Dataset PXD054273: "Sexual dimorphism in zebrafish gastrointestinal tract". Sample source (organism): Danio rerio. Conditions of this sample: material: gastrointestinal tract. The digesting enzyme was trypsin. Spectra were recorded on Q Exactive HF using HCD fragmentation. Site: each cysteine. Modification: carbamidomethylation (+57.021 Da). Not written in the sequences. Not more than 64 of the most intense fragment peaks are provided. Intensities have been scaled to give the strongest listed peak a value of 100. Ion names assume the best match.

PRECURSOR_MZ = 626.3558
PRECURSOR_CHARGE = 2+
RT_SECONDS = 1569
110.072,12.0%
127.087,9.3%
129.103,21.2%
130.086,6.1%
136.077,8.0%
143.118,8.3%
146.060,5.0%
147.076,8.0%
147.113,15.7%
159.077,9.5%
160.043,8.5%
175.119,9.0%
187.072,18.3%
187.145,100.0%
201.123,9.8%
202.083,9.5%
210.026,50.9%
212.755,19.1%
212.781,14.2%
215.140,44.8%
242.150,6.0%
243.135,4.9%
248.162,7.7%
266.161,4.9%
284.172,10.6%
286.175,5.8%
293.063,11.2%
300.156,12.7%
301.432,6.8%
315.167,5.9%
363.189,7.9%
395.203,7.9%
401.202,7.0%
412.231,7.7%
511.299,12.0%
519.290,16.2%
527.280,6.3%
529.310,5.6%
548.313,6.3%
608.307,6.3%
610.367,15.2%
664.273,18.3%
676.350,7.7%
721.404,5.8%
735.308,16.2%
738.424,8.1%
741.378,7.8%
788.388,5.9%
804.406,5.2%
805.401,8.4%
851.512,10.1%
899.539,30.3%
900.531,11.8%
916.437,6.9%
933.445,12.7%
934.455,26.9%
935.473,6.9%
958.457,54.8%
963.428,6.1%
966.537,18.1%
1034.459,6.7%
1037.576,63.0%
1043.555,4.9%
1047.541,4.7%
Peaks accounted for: 147.113 (y1) | 284.172 (y2) | 412.231 (y3) | 511.299 (y4) | 610.367 (y5) | 738.424 (y6) | 851.512 (y7) | 966.537 (y8) | 1037.576 (y9) | 519.290 (y9(2+)) | 215.140 (b2) | 286.175 (b3) | 401.202 (b4) | 129.103 (y1-H2O) | 130.086 (y1-NH3) | 266.161 (y2-H2O) | 395.203 (y3-NH3) | 721.404 (y6-NH3) | 187.145 (a2) | 159.077 (internal AD-CO) | 187.072 (internal AD) | 242.150 (internal LQ) | 300.156 (internal IAD) | 110.072 (H immonium)
ID: TIADLQVVQHK
Confidence in the match: near certain
Modifications: none | Chemical formula: C55H94N16O17 | Precursor error: -1.0 ppm | Bond coverage: 9 of 10 | Protein match: Long-chain specific acyl-CoA dehydrogenase, mitochondrial (acadl, Q7ZYX3) | Residues: 335-345 | Taxon: Danio rerio | Observed mass: 1250.697 Da